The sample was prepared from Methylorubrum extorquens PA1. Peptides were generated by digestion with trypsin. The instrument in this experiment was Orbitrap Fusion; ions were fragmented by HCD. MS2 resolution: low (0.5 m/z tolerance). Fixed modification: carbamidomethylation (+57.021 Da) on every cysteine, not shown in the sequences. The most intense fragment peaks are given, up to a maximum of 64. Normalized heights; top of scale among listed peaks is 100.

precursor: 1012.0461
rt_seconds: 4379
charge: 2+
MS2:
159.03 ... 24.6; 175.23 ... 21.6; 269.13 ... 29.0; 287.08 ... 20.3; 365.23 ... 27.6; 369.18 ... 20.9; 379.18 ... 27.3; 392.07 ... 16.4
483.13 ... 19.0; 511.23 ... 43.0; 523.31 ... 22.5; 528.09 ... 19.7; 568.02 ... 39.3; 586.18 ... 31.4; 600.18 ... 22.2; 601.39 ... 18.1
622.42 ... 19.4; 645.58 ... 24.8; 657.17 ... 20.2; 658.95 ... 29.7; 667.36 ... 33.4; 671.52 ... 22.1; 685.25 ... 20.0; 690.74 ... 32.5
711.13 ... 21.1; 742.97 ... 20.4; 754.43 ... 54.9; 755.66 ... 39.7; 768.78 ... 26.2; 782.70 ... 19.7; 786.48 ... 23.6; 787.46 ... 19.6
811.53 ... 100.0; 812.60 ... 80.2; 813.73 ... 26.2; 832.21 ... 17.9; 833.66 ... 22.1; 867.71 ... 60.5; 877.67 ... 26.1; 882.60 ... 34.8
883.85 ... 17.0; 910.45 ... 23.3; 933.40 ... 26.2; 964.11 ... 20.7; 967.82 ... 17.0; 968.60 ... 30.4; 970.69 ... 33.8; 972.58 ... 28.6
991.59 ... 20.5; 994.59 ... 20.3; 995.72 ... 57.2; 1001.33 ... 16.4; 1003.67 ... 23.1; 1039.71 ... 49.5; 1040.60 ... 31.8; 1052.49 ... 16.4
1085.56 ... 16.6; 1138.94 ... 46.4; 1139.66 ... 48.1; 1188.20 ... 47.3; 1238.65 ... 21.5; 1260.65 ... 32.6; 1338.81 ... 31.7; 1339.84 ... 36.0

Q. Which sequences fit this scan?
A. SAGALEGVTVVEVGPGPGGLTR
Match confidence: firm, 99%

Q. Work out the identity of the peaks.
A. y9 811.53, y8 754.43, y11 1039.71, y12 1138.94, b6-H2O 511.23, b8-H2O 667.36, y11 iso1 1040.60, y14 1338.81, b7 586.18, y21++ 968.60, b4-H2O 269.13, y20++ 933.40, b2 159.03, b9 786.48, y10 910.45, y6 600.18, y1 175.23, b4 287.08, b8 685.25

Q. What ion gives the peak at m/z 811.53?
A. m/z 811.53: y9, the last 9 residues (GPGPGGLTR), charge 1+.

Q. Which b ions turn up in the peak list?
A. b2, b4, b7, b8 and b9.